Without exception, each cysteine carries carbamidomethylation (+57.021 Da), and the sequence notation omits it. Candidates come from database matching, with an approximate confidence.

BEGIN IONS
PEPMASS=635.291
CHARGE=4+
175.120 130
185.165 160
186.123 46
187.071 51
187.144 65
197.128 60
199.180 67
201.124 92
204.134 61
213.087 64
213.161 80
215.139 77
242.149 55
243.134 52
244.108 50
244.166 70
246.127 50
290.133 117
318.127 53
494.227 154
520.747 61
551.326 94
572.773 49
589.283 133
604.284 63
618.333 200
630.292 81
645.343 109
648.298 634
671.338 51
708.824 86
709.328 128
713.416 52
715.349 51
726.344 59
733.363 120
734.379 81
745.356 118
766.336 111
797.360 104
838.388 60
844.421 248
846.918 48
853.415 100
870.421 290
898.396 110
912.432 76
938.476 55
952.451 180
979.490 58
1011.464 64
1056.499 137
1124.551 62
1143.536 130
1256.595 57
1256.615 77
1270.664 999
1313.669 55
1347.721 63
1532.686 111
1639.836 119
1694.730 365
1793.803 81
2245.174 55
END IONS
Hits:
1. KYSDPGPVYDCISWHDGVTWR - almost certain
Modifications: only the fixed ones; Elemental formula: C115H160N30O34S; Theoretical neutral mass: 2537.1434 Da; Share of listed intensity explained: 42%; Bond coverage: 13 of 20; Protein: Tripeptidyl-peptidase 2 (tpp2, R4GDQ0); Location: 187-207; Species: Danio rerio; Order not shown by the fragments: K1-D4, P5-G6, G17-W20
Marked peaks: 175.120 -> y1; 494.227 -> b4; 618.333 -> y5; 630.292 -> b6-H2O; 648.298 -> b6; 708.824 -> y11^2+; 709.328 -> y11^2+ M+1; 715.349 -> y6-H2O; 733.363 -> y6; 745.356 -> b7; 766.336 -> y12^2+; 844.421 -> b8; 870.421 -> y7; 1056.499 -> y8; 1143.536 -> y9; 1256.615 -> y10; 1694.730 -> y13; 1793.803 -> y14

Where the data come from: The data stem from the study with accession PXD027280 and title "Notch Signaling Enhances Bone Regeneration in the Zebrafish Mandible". The sample was sourced from Danio rerio. Experimental condition: material: regenerating mandible tissue. Cleaved with trypsin. MS used: Q Exactive HF. Multiply charged fragments may be listed at their singly charged m/z, since the data were charge-deconvoluted.